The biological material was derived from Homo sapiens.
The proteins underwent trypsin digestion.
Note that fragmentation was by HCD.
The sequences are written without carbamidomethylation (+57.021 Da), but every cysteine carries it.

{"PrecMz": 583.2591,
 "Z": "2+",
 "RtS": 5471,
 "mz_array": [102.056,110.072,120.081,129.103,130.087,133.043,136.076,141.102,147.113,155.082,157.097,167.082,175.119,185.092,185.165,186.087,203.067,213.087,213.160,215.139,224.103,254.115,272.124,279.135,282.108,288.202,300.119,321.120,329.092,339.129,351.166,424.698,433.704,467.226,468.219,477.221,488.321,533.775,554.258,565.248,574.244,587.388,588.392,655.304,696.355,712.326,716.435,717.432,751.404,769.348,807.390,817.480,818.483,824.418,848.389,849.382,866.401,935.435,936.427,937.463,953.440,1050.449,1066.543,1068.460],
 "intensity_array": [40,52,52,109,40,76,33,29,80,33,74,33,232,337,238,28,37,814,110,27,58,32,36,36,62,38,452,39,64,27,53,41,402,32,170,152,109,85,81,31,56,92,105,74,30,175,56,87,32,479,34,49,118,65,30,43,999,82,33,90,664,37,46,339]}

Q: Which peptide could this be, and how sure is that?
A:
  PDSPGGTSYER (prob. 99%)

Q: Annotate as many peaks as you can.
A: 102.056 (imm E), 136.076 (imm Y), 155.082 (int(PG)), 175.119 (y1), 185.092 (a2), 203.067 (int(DS)), 213.087 (b2), 272.124 (a3), 282.108 (b3-H2O), 300.119 (b3), 424.698 (y8-H2O^2), 433.704 (y8^2), 467.226 (y3), 468.219 (y9-H2O^2), 477.221 (y9^2), 554.258 (y4), 655.304 (y5), 712.326 (y6), 769.348 (y7), 848.389 (y8-H2O), 849.382 (y8-NH3), 866.401 (y8), 953.440 (y9), 1050.449 (y10-H2O), 1068.460 (y10)